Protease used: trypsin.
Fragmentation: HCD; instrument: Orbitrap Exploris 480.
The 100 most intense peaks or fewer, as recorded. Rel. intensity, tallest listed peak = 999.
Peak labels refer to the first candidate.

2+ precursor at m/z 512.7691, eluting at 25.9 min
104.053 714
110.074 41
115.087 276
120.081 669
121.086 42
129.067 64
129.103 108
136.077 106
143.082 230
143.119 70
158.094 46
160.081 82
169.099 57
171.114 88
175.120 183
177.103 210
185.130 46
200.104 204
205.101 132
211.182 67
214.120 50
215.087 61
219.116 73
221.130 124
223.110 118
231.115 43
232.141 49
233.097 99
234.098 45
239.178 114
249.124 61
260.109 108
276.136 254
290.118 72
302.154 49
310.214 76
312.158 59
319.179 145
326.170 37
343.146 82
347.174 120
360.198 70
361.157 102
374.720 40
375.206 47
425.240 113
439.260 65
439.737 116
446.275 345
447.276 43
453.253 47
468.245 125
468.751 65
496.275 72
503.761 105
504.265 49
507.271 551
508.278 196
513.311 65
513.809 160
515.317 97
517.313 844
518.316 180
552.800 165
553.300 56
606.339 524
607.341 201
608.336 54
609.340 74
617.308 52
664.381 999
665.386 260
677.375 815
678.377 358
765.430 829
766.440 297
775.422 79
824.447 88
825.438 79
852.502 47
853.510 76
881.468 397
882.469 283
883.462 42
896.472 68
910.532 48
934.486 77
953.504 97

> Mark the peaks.
175.120 is y1 +R, 446.275 is y4 +SAL, 517.313 is y5 +A, 664.381 is y6 +F, 765.430 is y7 +T, 896.472 is y8 +M, 129.067 is b2 +AG, 260.109 is b3 +M, 361.157 is b4 +T, 158.094 is y1-NH3, 439.737 is y8-H2O(2+), 468.245 is y9-H2O(2+), 343.146 is b4-H2O, 503.761 is p-H2O(2+), 185.130 is internal AL, 205.101 is internal MT-CO, 215.087 is internal MT-H2O, 219.116 is internal FA, 221.130 is internal TF-CO, 231.115 is internal TF-H2O, 233.097 is internal MT, 249.124 is internal TF, 290.118 is internal GMT, 104.053 is immonium M, 120.081 is immonium F, 121.086 is immonium F M+1, 447.276 is y4 M+1, 468.751 is y9-H2O(2+) M+1, 504.265 is p-H2O(2+) M+1, 518.316 is y5 M+1, 665.386 is y6 M+1, 766.440 is y7 M+1

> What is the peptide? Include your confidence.
1) AGMTFASALR, probability 99%

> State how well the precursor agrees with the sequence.
The calculated m/z comes out at 512.7659, for an error of +6.3 ppm.